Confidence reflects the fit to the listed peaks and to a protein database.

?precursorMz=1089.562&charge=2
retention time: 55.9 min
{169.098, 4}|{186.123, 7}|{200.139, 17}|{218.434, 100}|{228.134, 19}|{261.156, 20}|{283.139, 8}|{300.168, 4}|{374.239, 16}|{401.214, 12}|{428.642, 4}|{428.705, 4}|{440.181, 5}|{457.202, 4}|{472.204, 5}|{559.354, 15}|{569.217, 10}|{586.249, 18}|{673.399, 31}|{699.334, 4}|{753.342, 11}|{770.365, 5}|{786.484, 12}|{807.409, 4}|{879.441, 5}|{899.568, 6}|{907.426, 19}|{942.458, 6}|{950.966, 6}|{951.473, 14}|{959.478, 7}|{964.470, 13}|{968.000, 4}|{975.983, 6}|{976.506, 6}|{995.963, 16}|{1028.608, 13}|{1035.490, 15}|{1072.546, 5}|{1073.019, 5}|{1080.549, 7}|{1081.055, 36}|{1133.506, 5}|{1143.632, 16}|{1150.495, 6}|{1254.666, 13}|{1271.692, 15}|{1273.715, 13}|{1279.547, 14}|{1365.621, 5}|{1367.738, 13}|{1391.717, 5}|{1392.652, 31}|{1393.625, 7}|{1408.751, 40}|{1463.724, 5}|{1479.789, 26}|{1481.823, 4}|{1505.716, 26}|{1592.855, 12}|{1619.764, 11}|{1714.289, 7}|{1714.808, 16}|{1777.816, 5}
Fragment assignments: 1408.751 y11; 1081.055 p-NH3^2; 673.399 y5; 1392.652 b12; 1479.789 y12; 1505.716 b13; 261.156 y2; 228.134 b2; 907.426 b8; 586.249 b5; 200.139 a2; 374.239 y3; 1143.632 y9; 1271.692 y10; 1035.490 b9; 559.354 y4; 1279.547 b11; 1028.608 y8; 1254.666 y10-NH3; 1592.855 y13; 786.484 y6; 1619.764 b14; 753.342 b7-NH3; 569.217 b5-NH3; 1080.549 p-H2O^2; 959.478 b16^2; 1150.495 b10; 950.966 b16-NH3^2; 975.983 y16^2; 899.568 y7; 440.181 b4-NH3; 472.204 internal-LNDE; 1391.717 y11-NH3; 770.365 b7; 699.334 b6; 457.202 b4; 300.168 internal-NK(cam)
What it could be: {"NLNDEIAHQDELINK(cam)LNK": "90%"}
Modifications: carbamidomethylation on K15
Explained intensity: 64%
Cleavages seen: 14 of 17
Neutral mass: 2177.109 Da
Stretches of unproven order: N1-L2, N3-D4, N17-K18

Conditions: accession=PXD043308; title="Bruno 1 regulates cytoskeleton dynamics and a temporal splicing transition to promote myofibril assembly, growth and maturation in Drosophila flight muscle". Species: Drosophila melanogaster. The sample: material: flight muscle. Proteolysis was carried out with trypsin. Acquisition details: instrument Q Exactive HF, fragmentation HCD.